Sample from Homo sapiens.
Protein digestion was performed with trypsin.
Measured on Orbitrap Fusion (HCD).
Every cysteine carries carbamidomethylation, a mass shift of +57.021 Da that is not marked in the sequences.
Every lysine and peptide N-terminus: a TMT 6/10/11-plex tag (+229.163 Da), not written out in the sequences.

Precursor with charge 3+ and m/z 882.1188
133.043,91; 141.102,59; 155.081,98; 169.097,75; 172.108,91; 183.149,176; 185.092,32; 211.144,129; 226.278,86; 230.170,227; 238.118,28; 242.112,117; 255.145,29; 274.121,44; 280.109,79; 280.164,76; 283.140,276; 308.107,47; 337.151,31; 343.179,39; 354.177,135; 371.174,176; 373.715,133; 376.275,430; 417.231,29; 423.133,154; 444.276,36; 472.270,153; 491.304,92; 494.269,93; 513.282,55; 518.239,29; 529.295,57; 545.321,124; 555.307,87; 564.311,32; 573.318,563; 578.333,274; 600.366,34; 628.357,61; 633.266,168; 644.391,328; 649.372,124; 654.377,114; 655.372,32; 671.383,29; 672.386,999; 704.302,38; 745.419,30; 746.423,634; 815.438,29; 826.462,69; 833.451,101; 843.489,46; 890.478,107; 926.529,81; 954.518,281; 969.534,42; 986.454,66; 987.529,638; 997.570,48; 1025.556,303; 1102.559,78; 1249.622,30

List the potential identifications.
GGQTVPGQAPLCFDPGSPASDK - near certain

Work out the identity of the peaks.
376.275 y(1)+ +K
491.304 y(2)+ +D
578.333 y(3)+ +S
649.372 y(4)+ +A
746.423 y(5)+ +P
373.715 y(5)++
833.451 y(6)+ +S
417.231 y(6)++
890.478 y(7)+ +G
987.529 y(8)+ +P
494.269 y(8)++
1102.559 y(9)+ +D
1249.622 y(10)+ +F
472.270 b(3)+ +GGQ
573.318 b(4)+ +T
672.386 b(5)+ +V
826.462 b(7)+ +PG
954.518 b(8)+ +Q
1025.556 b(9)+ +A
815.438 y(6)-H2O+
555.307 b(4)-H2O+
654.377 b(5)-H2O+
444.276 a(3)+
545.321 a(4)+
644.391 a(5)+
926.529 a(8)+
141.102 internal AP-CO
155.081 internal PG
169.097 internal AP
183.149 internal PL-CO
185.092 internal SP
211.144 internal PL
242.112 internal PGS
274.121 internal LC
280.109 internal CF-CO
283.140 internal PGQ
308.107 internal CF
354.177 internal PGQA
371.174 internal PLC
423.133 internal CFD
518.239 internal PLCF
564.311 internal PGQAPL
633.266 internal PLCFD
133.043 immonium C(cam)
230.170 cleaved tag

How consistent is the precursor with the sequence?
The m/z calculates to 882.1196, so the error is -0.9 ppm.

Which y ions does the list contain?
y1, y2, y3, y4, y5, y6, y7, y8, y9 and y10.

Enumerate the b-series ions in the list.
b3, b4, b5, b7, b8 and b9.

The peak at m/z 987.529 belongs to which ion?
The ion observed at m/z 987.529 is y(8)+. It represents the last 8 residues (PGSPASDK), charge 1+.